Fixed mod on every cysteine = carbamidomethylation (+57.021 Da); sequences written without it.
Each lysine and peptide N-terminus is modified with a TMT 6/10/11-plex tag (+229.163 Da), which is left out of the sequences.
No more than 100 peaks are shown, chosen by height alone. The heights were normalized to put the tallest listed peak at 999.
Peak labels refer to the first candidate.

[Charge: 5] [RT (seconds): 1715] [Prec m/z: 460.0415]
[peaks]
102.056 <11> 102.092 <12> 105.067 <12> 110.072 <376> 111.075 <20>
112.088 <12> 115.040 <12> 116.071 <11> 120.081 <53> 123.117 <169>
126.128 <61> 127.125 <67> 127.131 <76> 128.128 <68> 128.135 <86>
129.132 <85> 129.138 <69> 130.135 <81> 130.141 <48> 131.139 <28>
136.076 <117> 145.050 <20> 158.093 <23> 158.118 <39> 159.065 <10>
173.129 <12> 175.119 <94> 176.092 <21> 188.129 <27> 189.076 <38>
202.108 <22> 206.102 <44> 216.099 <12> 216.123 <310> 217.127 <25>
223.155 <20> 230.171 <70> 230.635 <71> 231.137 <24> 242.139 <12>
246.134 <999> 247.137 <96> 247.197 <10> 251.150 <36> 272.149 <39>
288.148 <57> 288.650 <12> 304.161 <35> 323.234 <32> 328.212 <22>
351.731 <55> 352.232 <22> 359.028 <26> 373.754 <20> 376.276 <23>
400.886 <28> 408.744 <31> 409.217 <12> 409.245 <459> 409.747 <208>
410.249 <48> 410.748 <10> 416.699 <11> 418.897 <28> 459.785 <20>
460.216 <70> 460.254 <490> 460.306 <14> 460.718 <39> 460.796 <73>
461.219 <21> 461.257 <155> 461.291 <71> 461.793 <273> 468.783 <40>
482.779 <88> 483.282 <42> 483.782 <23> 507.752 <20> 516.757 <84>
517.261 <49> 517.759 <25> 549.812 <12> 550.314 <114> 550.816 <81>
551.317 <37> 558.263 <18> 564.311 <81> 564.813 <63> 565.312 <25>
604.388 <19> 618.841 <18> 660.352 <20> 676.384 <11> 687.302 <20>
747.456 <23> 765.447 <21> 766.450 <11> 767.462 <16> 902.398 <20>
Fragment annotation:
* 102.056 = E immonium
* 110.072 = H immonium
* 111.075 = H immonium isotope
* 112.088 = R-NH3 immonium
* 120.081 = F immonium
* 126.128 = tag reporter
* 127.125 = tag reporter
* 127.131 = tag reporter
* 128.128 = tag reporter
* 128.135 = tag reporter
* 129.132 = tag reporter
* 129.138 = tag reporter
* 130.135 = tag reporter
* 130.141 = tag reporter
* 131.139 = tag reporter
* 136.076 = Y immonium
* 158.093 = y1-NH3
* 175.119 = y1
* 230.171 = cleaved tag
* 230.635 = y3 2+
* 231.137 = y3 2+ isotope
* 288.148 = y4 2+
* 288.650 = y4 2+ isotope
* 304.161 = y2
* 351.731 = b2 2+
* 352.232 = b2 2+ isotope
* 409.245 = b3 2+
* 409.747 = b3 2+ isotope
* 410.249 = b3 2+ 2nd isotope
* 410.748 = b3 2+ 3rd isotope
* 416.699 = y6 2+
* 482.779 = b4 2+
* 483.282 = b4 2+ isotope
* 483.782 = b4 2+ 2nd isotope
* 507.752 = y8-H2O 2+
* 516.757 = y8 2+
* 517.261 = y8 2+ isotope
* 517.759 = y8 2+ 2nd isotope
* 558.263 = y4-NH3
* 564.311 = b5 2+
* 564.813 = b5 2+ isotope
* 565.312 = b5 2+ 2nd isotope
* 687.302 = y5-NH3
* 902.398 = y7-NH3
Leading candidate: KDDFYHLSQEDRER
Confidence: very high, 99%
Molecular formula: C94[13C]8H156N26[15N]2O32 | Precursor error: +2.7 ppm | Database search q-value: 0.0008 | Species: Mus musculus | Observed mass: 2295.171 Da | Order taken from the database: K1-D2, L7-S8, Q9-E10

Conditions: Sample source (organism): Mus musculus. The sample: strain: C57BL/6 background; material: tibialis anterior muscle; health: mixed: healthy and Duchenne muscular dystrophy models; time: 16 weeks of age; multiplexed genotypes: wild type, mdx, mdx52 (3 mice each); fraction: IEF fraction 71. Enzymatic digestion was performed using trypsin. Spectra were acquired by HCD fragmentation; the instrument was Q Exactive.